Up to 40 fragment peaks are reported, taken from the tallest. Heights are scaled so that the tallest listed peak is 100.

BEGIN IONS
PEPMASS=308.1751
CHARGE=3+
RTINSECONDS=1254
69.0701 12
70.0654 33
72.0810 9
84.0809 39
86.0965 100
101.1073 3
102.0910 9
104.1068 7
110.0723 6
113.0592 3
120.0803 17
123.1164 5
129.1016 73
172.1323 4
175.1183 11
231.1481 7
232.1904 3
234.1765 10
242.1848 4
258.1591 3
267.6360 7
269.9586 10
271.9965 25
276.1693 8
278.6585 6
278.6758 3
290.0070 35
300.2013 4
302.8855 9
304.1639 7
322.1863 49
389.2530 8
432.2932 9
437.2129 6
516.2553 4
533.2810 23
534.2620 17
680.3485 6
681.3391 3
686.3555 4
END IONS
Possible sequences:
1) IKFPN[Deamidated]FR	99%
Mods: deamidation on N5
Explained intensity: 52%
Order not fixed by the main ion series: I1-K2
Matched peaks:
m/z 70.0654: imm(P)
m/z 84.0809: imm(K-NH3)
m/z 86.0965: imm(L/I)
m/z 101.1073: imm(K)
m/z 120.0803: imm(F)
m/z 175.1183: y_1
m/z 242.1848: b_2
m/z 267.6360: y_4(2+)
m/z 276.1693: int(KF)
m/z 322.1863: y_2
m/z 389.2530: b_3
m/z 437.2129: y_3
m/z 516.2553: y_4-H2O
m/z 534.2620: y_4
m/z 681.3391: y_5

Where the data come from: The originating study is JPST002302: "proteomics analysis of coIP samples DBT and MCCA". The sample was prepared from Mus musculus. Heart lysates in RIPA buffer immunoprecipitated with anti-DBT, anti-MCCA or IgG on protein G beads; tryptic peptides analysed label-free by nanoLC C18 on Q Exactive HF, positive ESI, data-dependent acquisition. Protease used: trypsin. Note that fragmentation was by HCD.